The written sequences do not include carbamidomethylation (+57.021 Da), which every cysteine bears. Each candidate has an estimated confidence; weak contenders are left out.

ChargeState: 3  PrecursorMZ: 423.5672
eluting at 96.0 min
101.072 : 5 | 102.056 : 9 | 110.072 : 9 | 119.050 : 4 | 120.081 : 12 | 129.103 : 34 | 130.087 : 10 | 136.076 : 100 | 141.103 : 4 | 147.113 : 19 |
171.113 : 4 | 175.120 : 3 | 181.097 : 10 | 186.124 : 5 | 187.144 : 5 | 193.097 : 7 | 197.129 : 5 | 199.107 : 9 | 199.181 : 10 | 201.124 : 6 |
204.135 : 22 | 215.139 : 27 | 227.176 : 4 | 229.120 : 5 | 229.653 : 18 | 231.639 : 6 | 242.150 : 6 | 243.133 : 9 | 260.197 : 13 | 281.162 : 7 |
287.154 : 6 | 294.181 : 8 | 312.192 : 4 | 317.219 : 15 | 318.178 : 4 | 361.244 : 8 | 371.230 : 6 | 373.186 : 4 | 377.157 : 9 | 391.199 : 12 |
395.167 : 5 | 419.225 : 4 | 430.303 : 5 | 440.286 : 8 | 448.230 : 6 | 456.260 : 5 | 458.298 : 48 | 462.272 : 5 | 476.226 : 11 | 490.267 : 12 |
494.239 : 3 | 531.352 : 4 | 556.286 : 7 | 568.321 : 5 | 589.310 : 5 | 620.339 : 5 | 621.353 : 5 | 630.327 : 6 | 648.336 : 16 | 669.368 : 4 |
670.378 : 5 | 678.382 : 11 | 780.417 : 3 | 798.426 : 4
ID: KFDVTGYPTLK
Estimated confidence: 0.99
Could also be: none
PTMs: none | Precursor mass error: -1.2 ppm | Matched intensity: 65% | Cleavages seen: 8 of 10 | Measured neutral mass: 1267.680 Da | Residues whose order the peaks leave open: K1-D3
Ions assigned: Imm-F (120.081), y(1)-18 (129.103), y(1)-17 (130.087), Imm-Y (136.076), y(1) (147.113), PT-28 internal (171.113), PT-18 internal (181.097), TL-28 internal (187.144), TL-18 internal (197.129), PT internal (199.107), VT internal (201.124), TL internal (215.139), y(4)(2+) (229.653), y(2) (260.197), b(5)-18(2+) (287.154), PTL-18 internal (294.181), PTL internal (312.192), y(3) (361.244), b(3)-18 (373.186), b(3) (391.199), y(4)-18 (440.286), y(4) (458.298), a(4) (462.272), b(4) (490.267), a(6) (620.339), b(6)-18 (630.327), b(6) (648.336), y(6) (678.382)

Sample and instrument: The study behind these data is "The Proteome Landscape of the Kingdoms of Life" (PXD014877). Recorded for this sample: organism: Gallus gallus; fraction: high-pH fraction 7. The protease here was trypsin. Measured on Q Exactive (HCD).